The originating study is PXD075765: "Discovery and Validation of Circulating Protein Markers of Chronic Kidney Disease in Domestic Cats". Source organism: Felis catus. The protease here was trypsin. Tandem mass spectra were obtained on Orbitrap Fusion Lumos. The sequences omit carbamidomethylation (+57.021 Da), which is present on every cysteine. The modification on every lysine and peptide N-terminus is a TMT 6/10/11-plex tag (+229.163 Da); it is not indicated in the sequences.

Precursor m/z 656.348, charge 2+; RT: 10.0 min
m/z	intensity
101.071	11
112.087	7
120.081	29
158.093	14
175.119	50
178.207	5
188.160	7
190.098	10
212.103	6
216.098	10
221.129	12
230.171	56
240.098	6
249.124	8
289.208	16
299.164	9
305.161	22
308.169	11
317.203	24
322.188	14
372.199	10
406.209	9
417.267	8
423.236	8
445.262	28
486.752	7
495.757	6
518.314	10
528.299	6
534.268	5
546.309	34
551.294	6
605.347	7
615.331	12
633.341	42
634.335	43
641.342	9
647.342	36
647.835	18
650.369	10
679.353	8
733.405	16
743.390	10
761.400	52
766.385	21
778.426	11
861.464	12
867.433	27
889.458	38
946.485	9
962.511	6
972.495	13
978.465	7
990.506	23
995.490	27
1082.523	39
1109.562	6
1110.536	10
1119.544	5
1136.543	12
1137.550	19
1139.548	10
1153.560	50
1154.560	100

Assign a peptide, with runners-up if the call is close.
SQTSQQTFR, 0.99

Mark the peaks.
175.119 [y1+] | 322.188 [y2+] | 423.236 [y3+] | 551.294 [y4+] | 679.353 [y5+] | 766.385 [y6+] | 867.433 [y7+] | 995.490 [y8+] | 317.203 [b1+] | 445.262 [b2+] | 546.309 [b3+] | 633.341 [b4+] | 761.400 [b5+] | 889.458 [b6+] | 990.506 [b7+] | 158.093 [y1-NH3+] | 305.161 [y2-NH3+] | 406.209 [y3-NH3+] | 534.268 [y4-NH3+] | 978.465 [y8-NH3+] | 528.299 [b3-H2O+] | 615.331 [b4-H2O+] | 743.390 [b5-H2O+] | 972.495 [b7-H2O+] | 289.208 [a1+] | 417.267 [a2+] | 518.314 [a3+] | 605.347 [a4+] | 733.405 [a5+] | 861.464 [a6+] | 962.511 [a7+] | 647.342 [precursor-H2O++] | 647.835 [precursor-NH3++] | 216.098 [internal SQ] | 221.129 [internal TF-CO] | 249.124 [internal TF] | 101.071 [Imm-Q] | 112.087 [Imm-R-NH3] | 120.081 [Imm-F] | 230.171 [intact tag]

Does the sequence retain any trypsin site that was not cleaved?
None were missed.

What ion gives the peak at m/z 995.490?
m/z 995.490 represents y8+, namely the last 8 residues (QTSQQTFR), charge 1+.

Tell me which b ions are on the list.
b1, b2, b3, b4, b5, b6 and b7.